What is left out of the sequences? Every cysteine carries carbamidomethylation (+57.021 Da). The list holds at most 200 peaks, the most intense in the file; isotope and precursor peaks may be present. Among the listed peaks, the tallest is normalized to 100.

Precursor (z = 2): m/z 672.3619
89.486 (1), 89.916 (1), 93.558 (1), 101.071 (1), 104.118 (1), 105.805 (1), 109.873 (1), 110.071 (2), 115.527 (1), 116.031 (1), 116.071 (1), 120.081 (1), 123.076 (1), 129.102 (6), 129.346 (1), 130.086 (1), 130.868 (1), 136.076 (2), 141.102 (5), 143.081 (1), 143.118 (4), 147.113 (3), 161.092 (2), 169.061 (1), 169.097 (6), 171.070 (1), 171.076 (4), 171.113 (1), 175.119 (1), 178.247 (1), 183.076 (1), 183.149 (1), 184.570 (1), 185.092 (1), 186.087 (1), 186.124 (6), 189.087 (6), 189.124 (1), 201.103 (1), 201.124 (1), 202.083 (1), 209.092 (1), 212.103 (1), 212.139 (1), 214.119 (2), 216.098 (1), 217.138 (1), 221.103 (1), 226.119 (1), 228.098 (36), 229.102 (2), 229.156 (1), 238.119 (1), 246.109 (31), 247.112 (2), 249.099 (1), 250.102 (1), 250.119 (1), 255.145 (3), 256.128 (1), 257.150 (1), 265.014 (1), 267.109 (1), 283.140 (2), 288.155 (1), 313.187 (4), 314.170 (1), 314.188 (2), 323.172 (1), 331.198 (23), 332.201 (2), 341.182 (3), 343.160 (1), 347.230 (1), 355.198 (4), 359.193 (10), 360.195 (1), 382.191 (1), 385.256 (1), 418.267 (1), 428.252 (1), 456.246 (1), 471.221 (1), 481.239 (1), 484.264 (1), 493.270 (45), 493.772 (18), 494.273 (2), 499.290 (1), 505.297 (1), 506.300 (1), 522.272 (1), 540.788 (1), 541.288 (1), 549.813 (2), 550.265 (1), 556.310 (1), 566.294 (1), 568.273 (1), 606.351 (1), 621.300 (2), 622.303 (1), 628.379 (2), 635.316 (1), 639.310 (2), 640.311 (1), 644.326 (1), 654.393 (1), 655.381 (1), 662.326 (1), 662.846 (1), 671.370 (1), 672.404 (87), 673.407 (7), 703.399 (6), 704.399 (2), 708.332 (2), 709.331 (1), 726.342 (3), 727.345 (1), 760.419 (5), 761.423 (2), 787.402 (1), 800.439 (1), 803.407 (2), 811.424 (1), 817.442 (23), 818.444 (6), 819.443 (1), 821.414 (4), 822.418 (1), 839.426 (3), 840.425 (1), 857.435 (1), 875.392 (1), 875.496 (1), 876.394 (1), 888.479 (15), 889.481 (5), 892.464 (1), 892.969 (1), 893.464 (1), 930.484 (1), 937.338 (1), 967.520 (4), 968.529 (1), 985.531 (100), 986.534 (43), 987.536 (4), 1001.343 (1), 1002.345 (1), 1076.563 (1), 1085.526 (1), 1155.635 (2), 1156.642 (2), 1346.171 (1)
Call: STGLPAGGPTSASIK - very strong, 99%
Theoretical neutral mass: 1342.7092 Da; Bond coverage: 12 of 14; Observed mass: 1342.709 Da; Specificity: one end was not made by the enzyme; Stretches of unproven order: S1-T2, S13-I14
Peak assignments: 129.10 = y1-H2O; 130.09 = y1-NH3; 141.10 = internal PA-CO; 143.12 = internal GL-CO; 147.11 = y1; 161.09 = a2; 169.10 = internal PA; 171.08 = b2-H2O; 171.11 = internal GL; 186.09 = internal AGG; 189.09 = b2; 201.12 = internal SI; 212.10 = internal GGP; 226.12 = internal PAG; 228.10 = b3-H2O; 229.10 = b3-H2O isotope; 238.12 = internal GPT-H2O; 246.11 = b3; 247.11 = b3 isotope; 256.13 = internal GPT; 283.14 = internal PAGG; 331.20 = a4; 332.20 = a4 isotope; 341.18 = b4-H2O; 343.16 = internal GPTS; 347.23 = y3; 359.19 = b4; 360.20 = b4 isotope; 418.27 = y4; 428.25 = a5; 456.25 = b5; 481.24 = internal PAGGPT; 484.26 = y11-H2O 2+; 493.27 = y11 2+; 493.77 = y11 2+ isotope; 494.27 = y11 2+ 2nd isotope; 505.30 = y5; 506.30 = y5 isotope; 549.81 = y12 2+; 566.29 = b7-H2O; 606.35 = y6; 703.40 = y7; 704.40 = y7 isotope; 760.42 = y8; 761.42 = y8 isotope; 817.44 = y9; 818.44 = y9 isotope; 819.44 = y9 2nd isotope; 821.41 = b10-H2O; 822.42 = b10-H2O isotope; 839.43 = b10; 840.43 = b10 isotope; 888.48 = y10; 889.48 = y10 isotope; 967.52 = y11-H2O; 968.53 = y11-H2O isotope; 985.53 = y11; 986.53 = y11 isotope; 987.54 = y11 2nd isotope; 1155.64 = y13; 1156.64 = y13 isotope

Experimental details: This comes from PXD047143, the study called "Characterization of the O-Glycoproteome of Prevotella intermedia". Sample species: Prevotella intermedia ATCC 25611 = DSM 20706. Sample details: strain: ATCC 25611. Digest: trypsin. Source instrument: Orbitrap Fusion Lumos.